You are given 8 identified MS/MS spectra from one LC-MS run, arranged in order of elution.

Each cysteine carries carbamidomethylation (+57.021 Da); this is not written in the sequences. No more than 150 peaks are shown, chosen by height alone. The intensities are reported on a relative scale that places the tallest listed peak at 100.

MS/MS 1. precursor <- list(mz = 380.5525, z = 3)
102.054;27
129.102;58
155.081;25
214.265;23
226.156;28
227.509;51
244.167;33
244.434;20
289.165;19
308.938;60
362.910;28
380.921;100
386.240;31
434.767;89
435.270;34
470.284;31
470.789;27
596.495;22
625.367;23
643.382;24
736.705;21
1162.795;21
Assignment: EAAPKKEAAPK [99%]
Modified residues: none
Organism: Saccharomyces cerevisiae
Peak labels:
102.054: a1
129.102: y1-H2O
226.156: y2-H2O
244.167: y2
386.240: y4
434.767: y8++
435.270: y8++ isotope
470.284: y9++
470.789: y9++ isotope
625.367: b6
643.382: y6

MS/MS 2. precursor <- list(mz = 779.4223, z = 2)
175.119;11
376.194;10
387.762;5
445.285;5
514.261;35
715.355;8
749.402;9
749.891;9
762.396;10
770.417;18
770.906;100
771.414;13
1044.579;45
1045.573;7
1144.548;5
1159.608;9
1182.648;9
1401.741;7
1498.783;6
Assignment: RLEDAVLKQESNR [90%]
Modified residues: none
Organism: Saccharomyces cerevisiae
Peak labels:
175.119: y1
376.194: y3
514.261: b4
770.417: precursor-H2O++
770.906: precursor-NH3++
771.414: precursor-NH3++ isotope
1044.579: y9
1045.573: y9 isotope
1159.608: y10
1182.648: b10
1401.741: y12

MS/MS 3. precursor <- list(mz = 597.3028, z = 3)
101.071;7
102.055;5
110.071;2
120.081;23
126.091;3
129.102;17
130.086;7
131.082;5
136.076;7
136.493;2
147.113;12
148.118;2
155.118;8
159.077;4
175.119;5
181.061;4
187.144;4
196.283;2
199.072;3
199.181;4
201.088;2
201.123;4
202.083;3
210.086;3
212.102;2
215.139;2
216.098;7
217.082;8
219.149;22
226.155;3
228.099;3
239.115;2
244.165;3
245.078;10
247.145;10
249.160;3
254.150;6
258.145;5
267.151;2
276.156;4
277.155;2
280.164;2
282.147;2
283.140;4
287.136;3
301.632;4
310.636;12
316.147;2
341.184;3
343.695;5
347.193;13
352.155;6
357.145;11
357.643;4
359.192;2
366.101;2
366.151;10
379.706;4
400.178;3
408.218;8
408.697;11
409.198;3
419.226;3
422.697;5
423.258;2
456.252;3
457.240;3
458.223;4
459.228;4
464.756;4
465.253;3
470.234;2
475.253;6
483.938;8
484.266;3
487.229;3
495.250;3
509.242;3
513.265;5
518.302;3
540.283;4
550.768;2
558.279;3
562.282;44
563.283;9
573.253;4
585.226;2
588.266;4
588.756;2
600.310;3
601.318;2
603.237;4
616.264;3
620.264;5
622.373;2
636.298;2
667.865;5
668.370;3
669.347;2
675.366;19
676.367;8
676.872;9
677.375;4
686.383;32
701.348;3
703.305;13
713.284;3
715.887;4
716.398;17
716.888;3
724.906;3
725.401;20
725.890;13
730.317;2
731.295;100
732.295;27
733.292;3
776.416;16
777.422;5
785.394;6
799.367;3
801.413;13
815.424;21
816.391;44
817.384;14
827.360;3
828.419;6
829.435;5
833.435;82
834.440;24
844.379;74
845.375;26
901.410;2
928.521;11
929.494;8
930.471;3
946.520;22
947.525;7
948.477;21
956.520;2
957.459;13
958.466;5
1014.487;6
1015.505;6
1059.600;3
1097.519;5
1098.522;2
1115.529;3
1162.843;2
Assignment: DEDRSQILGTISQAEK [99%]
Modified residues: none
Organism: Saccharomyces cerevisiae
Peak labels:
101.071: imm Q
102.055: imm E
129.102: y1-H2O
130.086: y1-NH3
131.082: int GT-CO
147.113: y1
148.118: y1 isotope
159.077: int GT
187.144: int TI-CO
201.088: int AE
201.123: int IS
215.139: int TI
216.098: int SQ
217.082: a2
245.078: b2
258.145: y2-H2O
276.156: y2
287.136: int SQA
347.193: y3
357.145: b6-H2O++
357.643: b6-H2O++ isotope
359.192: int GTIS
366.151: b6++
379.706: y7-H2O++
408.218: y8-H2O++
422.697: b7++
457.240: y4-H2O
458.223: y4-NH3
464.756: y9-H2O++
470.234: b8-H2O++
475.253: y4
487.229: int DRSQ
562.282: y5
563.283: y5 isotope
585.226: b5-H2O
603.237: b5
675.366: y6
676.367: y6 isotope
677.375: y6 2nd isotope
703.305: a6
713.284: b6-H2O
731.295: b6
732.295: b6 isotope
733.292: b6 2nd isotope
776.416: y7
777.422: y7 isotope
815.424: y8-H2O
827.360: b7-NH3
833.435: y8
834.440: y8 isotope
844.379: b7
845.375: b7 isotope
929.494: y9-NH3
946.520: y9
947.525: y9 isotope
957.459: b8
958.466: b8 isotope
1014.487: b9
1059.600: y10
1097.519: b10-H2O
1098.522: b10-H2O isotope
1115.529: b10

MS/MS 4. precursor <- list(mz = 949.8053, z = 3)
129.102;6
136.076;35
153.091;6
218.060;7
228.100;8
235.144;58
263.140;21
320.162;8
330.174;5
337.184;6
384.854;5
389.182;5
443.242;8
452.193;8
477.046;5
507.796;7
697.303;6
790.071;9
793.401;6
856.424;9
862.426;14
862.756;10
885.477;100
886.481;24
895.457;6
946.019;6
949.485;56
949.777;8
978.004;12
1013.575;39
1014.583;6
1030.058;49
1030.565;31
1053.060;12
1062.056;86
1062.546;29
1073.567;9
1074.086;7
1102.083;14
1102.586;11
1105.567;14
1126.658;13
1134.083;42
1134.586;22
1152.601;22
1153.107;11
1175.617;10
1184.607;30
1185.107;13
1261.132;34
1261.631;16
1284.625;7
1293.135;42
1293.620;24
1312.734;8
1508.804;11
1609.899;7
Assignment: YVGCTGSPAGSHTIM(+15.99)WLKPTVNEVAR [90%]
Modified residues: oxidation on M15
Organism: Saccharomyces cerevisiae
Peak labels:
136.076: imm Y
218.060: int GC
235.144: a2
263.140: b2
320.162: b3
443.242: y8++
862.426: y24+++
862.756: y24+++ isotope
885.477: y8
886.481: y8 isotope
978.004: y17++
1013.575: y9
1014.583: y9 isotope
1030.058: y19-CH4SO++
1030.565: y19-CH4SO++ isotope
1053.060: y19-H2O++
1062.056: y19++
1073.567: y20-CH4SO++
1102.083: y21-CH4SO++
1102.586: y21-CH4SO++ isotope
1105.567: y20++
1126.658: y10
1134.083: y21++
1134.586: y21++ isotope
1152.601: y22-CH4SO++
1153.107: y22-CH4SO++ isotope
1184.607: y22++
1185.107: y22++ isotope
1261.132: y24-CH4SO++
1261.631: y24-CH4SO++ isotope
1284.625: y24-NH3++
1293.135: y24++
1312.734: y11
1609.899: y14-CH4SO

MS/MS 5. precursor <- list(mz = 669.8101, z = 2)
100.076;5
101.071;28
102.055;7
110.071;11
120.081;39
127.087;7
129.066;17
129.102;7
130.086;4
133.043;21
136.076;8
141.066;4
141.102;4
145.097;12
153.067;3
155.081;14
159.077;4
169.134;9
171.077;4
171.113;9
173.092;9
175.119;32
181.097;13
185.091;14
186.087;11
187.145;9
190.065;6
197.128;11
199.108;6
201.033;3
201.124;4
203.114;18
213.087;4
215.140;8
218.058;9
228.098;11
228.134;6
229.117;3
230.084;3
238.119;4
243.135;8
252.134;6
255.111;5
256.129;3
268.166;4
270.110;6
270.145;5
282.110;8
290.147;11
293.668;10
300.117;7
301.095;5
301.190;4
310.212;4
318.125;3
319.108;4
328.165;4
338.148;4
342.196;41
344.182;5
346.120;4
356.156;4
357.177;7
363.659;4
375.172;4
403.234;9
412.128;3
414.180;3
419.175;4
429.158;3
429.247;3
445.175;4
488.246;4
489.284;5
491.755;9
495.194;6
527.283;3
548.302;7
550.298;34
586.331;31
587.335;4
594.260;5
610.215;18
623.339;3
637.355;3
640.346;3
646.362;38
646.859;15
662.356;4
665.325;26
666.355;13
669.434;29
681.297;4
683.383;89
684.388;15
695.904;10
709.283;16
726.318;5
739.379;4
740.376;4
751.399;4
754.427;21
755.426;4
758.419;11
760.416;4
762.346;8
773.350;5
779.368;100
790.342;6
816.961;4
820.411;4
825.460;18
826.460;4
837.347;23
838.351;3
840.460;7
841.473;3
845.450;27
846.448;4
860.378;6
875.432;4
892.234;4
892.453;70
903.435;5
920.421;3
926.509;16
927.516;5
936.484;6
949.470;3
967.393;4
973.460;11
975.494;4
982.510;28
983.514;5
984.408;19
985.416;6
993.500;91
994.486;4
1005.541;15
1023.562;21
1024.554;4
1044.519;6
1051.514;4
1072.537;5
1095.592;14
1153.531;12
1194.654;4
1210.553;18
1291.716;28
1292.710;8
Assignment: GAGCTINDFLDR [99%]
Modified residues: only the fixed ones
Organism: Saccharomyces cerevisiae
Peak labels:
101.071: a2
120.081: imm F
129.066: b2
133.043: imm C(cam)
175.119: y1
186.087: b3
290.147: y2
301.095: int GCT-H2O
318.125: a4
319.108: int GCT
346.120: b4
375.172: int CTI
403.234: y3
429.158: b5-H2O
488.246: y8-H2O++
550.298: y4
665.325: y5
762.346: y6-NH3
779.368: y6
875.432: y7-NH3
892.453: y7
975.494: y8-H2O
993.500: y8
1153.531: y9
1210.553: y10
Another precursor seems to contribute: ATTTLEVPVLHSGQEVGIR (3+, m/z 669.70): b2 173.092, y7 758.419, y8 845.450, y9 982.510, y10 1095.592, y11 1194.654, y12 1291.716

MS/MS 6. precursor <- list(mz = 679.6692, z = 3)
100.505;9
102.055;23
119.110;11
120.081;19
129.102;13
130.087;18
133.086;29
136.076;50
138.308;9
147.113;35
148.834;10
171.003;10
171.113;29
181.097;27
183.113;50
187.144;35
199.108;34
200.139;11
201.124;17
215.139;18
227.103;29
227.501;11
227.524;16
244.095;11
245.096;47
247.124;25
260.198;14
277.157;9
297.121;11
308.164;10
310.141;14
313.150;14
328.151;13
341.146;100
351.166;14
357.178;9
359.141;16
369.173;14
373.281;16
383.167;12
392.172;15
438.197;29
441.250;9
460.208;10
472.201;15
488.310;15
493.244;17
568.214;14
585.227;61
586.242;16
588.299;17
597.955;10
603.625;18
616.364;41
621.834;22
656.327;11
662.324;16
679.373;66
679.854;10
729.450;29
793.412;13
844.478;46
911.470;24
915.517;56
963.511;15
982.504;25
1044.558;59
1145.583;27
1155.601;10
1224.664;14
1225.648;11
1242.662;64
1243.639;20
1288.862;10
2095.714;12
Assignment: (-17.03)-QVPENPM(+15.99)PTEADIQDILK [99%]
Modified residues: cyclisation to pyroglutamate on the N-terminus and oxidation on M7
Organism: Saccharomyces cerevisiae
Peak labels:
102.055: imm E
129.102: y1-H2O
130.087: y1-NH3
147.113: y1
183.113: a2
187.144: y3++
260.198: y2
308.164: b3
310.141: int PTE-H2O
328.151: int PTE
341.146: int PEN
357.178: int DIQ
359.141: int NPM(+15.99)
373.281: y3
438.197: int PENP
472.201: int DIQD
488.310: y4
616.364: y5
621.834: y11++
729.450: y6
844.478: y7
915.517: y8
1044.558: y9
1224.664: y11-H2O
1225.648: y11-NH3
1242.662: y11

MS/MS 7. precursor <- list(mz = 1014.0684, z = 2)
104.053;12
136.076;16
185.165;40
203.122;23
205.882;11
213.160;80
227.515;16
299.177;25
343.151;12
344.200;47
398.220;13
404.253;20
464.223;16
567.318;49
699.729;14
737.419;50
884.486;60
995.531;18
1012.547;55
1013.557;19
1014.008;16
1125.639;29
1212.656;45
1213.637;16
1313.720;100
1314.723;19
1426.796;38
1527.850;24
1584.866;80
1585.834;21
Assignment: LVMVGTLTSLQFGIYGSLK [99%]
Modified residues: none
Organism: Saccharomyces cerevisiae
Peak labels:
104.053: imm M
136.076: imm Y
185.165: a2
213.160: b2
344.200: b3
404.253: y4
567.318: y5
737.419: y7
884.486: y8
995.531: y9-NH3
1125.639: y10
1212.656: y11
1313.720: y12
1314.723: y12 isotope
1426.796: y13
1527.850: y14
1584.866: y15

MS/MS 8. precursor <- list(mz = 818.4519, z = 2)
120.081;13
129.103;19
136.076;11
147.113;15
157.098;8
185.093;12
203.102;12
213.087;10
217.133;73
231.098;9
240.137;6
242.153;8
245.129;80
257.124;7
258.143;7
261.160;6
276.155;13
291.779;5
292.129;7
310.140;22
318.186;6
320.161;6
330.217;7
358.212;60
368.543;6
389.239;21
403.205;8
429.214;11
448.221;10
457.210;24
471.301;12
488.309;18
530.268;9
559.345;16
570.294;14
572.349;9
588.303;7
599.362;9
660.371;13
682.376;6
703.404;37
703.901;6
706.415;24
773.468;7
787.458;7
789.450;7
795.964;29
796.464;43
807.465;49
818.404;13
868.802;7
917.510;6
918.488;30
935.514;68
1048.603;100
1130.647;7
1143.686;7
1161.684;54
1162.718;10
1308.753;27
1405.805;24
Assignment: ETPFLLQTFAVLEK [99%]
Modified residues: none
Organism: Saccharomyces cerevisiae
Peak labels:
120.081: imm F
129.103: y1-H2O
147.113: y1
203.102: a2
213.087: b2-H2O
217.133: int PF-CO
231.098: b2
245.129: int PF
258.143: y2-H2O
261.160: int FL
276.155: y2
310.140: b3-H2O
320.161: int TFA
358.212: int PFL
389.239: y3
448.221: int QTFA
457.210: b4-H2O
488.309: y4
559.345: y5
570.294: b5-H2O
572.349: y10-H2O++
588.303: b5
703.404: y12++
703.901: y12++ isotope
706.415: y6
789.450: y7-H2O
807.465: y7
917.510: y8-H2O
918.488: y8-NH3
935.514: y8
1048.603: y9
1143.686: y10-H2O
1161.684: y10
1308.753: y11
1405.805: y12

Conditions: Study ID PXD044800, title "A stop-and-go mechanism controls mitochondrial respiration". Sample species: Saccharomyces cerevisiae. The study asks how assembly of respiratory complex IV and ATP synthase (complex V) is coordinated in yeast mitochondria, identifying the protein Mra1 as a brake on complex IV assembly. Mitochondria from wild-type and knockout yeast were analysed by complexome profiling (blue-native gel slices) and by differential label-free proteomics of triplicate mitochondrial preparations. Sample details: material: mitochondria. Digest: trypsin. The instrument was Orbitrap Exploris 480.